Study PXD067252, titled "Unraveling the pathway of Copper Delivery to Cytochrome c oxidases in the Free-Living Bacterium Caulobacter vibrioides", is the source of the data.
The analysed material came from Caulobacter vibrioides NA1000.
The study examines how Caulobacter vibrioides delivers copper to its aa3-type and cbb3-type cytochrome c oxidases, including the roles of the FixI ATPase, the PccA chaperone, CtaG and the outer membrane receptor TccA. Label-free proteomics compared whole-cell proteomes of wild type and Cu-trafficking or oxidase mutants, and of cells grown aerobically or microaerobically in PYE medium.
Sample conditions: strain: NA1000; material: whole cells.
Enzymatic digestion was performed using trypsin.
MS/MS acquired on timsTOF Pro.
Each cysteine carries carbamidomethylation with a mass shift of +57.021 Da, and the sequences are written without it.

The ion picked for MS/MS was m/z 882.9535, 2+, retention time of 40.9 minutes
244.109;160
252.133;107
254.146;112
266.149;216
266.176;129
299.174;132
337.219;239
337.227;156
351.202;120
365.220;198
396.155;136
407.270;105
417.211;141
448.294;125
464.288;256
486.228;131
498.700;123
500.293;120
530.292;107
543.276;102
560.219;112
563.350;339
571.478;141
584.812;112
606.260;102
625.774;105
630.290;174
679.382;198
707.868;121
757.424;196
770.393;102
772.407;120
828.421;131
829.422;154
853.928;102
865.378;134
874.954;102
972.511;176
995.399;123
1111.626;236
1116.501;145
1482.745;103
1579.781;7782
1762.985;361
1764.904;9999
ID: GKPPGLYDMQDVLGFK
Conf.: high, 90%
Mods: none; Chemical formula: C81H125N19O23S; Mass error: +0.5 ppm; Share of listed intensity explained: 80%; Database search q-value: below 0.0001; Protein: 4-hydroxy-tetrahydrodipicolinate reductase (dapB, Q9A2L1); Neutral mass: 1763.892 Da; Stretches of unproven order: G1-K2, P4-D8, M9-D11, G14-K16
Ions assigned:
precursor: 1764.904
y14: 1579.781
y5: 563.350
y4: 464.288
b3-NH3: 266.149
int PPGL: 365.220
b8: 828.421
b13(2+): 707.868
y3: 351.202
int PPG: 252.133
y13: 1482.745